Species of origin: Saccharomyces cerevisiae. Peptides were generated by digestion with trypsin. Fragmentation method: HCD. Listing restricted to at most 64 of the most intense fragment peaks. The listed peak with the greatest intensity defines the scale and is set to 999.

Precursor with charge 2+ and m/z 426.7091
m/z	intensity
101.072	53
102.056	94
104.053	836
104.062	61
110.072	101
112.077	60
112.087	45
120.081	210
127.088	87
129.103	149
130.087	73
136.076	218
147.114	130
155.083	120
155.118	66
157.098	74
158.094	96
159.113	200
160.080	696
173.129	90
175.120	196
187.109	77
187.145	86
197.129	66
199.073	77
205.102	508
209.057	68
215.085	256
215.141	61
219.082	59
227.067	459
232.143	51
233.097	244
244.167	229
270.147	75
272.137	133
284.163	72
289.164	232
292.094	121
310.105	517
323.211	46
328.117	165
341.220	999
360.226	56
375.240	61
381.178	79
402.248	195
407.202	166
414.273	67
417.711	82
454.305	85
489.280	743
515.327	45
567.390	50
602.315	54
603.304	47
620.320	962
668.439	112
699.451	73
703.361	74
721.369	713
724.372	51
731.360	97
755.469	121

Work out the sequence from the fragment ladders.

The 2+ precursor ion, m/z 426.7091, has neutral mass 851.404 Da.

The y series is read from the C-terminus and starts from water plus a proton (19.018):
y1 175.120: +156.102 = R
y2 232.143: +57.023 = G
y3 289.164: +57.021 = G
y4 402.248: +113.084 = L/I
y5 489.280: +87.032 = S
y6 620.320: +131.040 = M
y7 721.369: +101.049 = T
Subtracting the last y ion from MH+: 131.04 = M

This spectrum was matched to MTMSLGGR, which has a computed mass of 851.399 Da. Telling L from I takes more than these masses.

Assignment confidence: very high, 99%
Peak identities: 104.05 immonium M, 112.09 immonium R-NH3, 158.09 y1-NH3, 175.12 y1, 205.10 a2, 215.09 b2-H2O, 219.08 internal-MS, 232.14 y2, 233.10 b2, 272.14 y3-NH3, 289.16 y3, 402.25 y4, 489.28 y5, 602.32 y6-H2O, 620.32 y6, 703.36 y7-H2O, 721.37 y7